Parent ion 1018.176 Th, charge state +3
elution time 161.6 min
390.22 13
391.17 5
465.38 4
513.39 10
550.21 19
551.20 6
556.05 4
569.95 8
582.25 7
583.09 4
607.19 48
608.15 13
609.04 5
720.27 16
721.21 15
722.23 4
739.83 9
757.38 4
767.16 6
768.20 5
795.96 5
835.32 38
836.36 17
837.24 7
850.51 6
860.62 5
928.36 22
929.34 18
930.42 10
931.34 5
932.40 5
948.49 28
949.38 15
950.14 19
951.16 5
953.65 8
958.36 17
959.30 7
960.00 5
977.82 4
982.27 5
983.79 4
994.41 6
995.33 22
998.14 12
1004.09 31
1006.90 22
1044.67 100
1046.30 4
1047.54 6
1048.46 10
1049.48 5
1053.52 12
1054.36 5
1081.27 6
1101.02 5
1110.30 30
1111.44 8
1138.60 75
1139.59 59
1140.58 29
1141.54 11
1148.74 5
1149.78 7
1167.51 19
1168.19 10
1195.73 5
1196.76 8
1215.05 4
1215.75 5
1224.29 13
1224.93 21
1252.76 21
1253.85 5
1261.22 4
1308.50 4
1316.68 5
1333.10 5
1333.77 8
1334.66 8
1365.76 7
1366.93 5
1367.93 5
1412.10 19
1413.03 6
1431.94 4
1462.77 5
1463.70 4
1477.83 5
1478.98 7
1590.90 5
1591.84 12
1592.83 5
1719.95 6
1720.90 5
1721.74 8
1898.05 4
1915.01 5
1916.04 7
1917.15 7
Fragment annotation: y4 (390.22) | b7^2+ (513.39) | y5 (550.21) | y5 isotope (551.20) | y6 (607.19) | y6 isotope (608.15) | y7 (720.27) | b4 (757.38) | y8 (835.32) | y8 isotope (836.36) | b6 (928.36) | y9 (948.49) | y9 isotope (949.38) | y18^2+ (958.36) | b16-H2O^2+ (994.41) | y10 (1047.54) | b17^2+ (1053.52) | b8 (1138.60) | b8 isotope (1139.59) | b19^2+ (1167.51) | y14 (1462.77) | y14 isotope (1463.70) | b11 (1477.83) | b12 (1590.90) | b13 (1719.95) | b13 isotope (1720.90) | y18 (1915.01)
Peptide: (tmt)-FYGC(cam)GNPIPELIEGQTVLDLGC(cam)GTGR
Estimated confidence: almost certain, 99%
Lower-ranked matches: none
Theoretical neutral mass: 3051.4997 Da | Protein's organism: Paratrimastix pyriformis | Order taken from the database: F1-C4, G5-N6, P9-L11, G14-T16, G23-R26

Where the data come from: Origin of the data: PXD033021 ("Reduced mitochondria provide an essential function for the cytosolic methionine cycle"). The sample is from Paratrimastix pyriformis. Conditions of this sample: material: cells; tmt channels: differential centrifugation subcellular fractions (LOPIT). Digest: trypsin. Fragmentation: CID; instrument: Orbitrap Fusion. The fragment scans are low resolution (about ±0.5 m/z).